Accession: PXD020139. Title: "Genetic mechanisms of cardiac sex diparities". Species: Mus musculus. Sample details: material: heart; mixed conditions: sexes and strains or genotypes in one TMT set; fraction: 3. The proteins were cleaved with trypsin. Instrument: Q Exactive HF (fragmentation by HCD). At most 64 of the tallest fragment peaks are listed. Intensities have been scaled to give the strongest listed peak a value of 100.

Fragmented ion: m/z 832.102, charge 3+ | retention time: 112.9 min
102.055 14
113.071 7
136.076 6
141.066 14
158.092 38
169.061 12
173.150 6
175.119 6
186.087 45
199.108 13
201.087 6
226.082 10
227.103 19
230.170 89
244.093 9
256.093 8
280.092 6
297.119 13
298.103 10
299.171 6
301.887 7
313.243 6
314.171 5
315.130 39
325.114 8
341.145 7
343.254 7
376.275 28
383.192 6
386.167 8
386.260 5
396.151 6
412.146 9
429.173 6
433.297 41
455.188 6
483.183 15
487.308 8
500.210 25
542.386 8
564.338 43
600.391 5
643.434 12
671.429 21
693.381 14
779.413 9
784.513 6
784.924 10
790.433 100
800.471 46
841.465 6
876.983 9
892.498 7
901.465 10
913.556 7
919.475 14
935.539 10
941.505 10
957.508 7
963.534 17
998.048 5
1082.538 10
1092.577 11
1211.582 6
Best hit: NAENAIEALK[TMT6plex]EYEPEMGK[TMT6plex]
Match confidence: 0.99
Calculated monoisotopic mass: 2493.2827 Da
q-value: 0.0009
Observed mass: 2493.284 Da
Fragment matches:
| m/z | ion |
|---|---|
| 790.43 | y5 |
| 230.17 | whole tag |
| 186.09 | b2 |
| 564.34 | y3 |
| 433.30 | y2 |
| 315.13 | b3 |
| 158.09 | a2 |
| 376.28 | y1 |
| 500.21 | b5 |
| 671.43 | EALK[TMT6plex] internal |
| 227.10 | EP internal |
| 483.18 | b5-NH3 |
| 102.06 | Imm-E |
| 693.38 | y4 |
| 919.48 | y6 |
| 199.11 | EP-CO internal |
| 297.12 | b3-H2O |
| 169.06 | b2-NH3 |
| 941.51 | y12²⁺ |
| 298.10 | b3-NH3 |
| 784.92 | y9²⁺ |
| 1082.54 | y7 |
| 226.08 | EN-H2O internal |
| 901.47 | b14²⁺ |
| 779.41 | b12-H2O²⁺ |
| 412.15 | b4-NH3 |
| 244.09 | EN internal |
| 876.98 | y11²⁺ |
| 386.17 | AENA internal |
| 542.39 | ALK[TMT6plex] internal |
| 487.31 | K[TMT6plex]E internal |
| 1211.58 | y8 |
| 299.17 | NAI internal |
| 136.08 | Imm-Y |
| 841.47 | y10²⁺ |
| 201.09 | AE internal |
| 429.17 | b4 |
| 600.39 | LK[TMT6plex]E internal |
| 314.17 | AIE internal |
| 998.05 | y13²⁺ |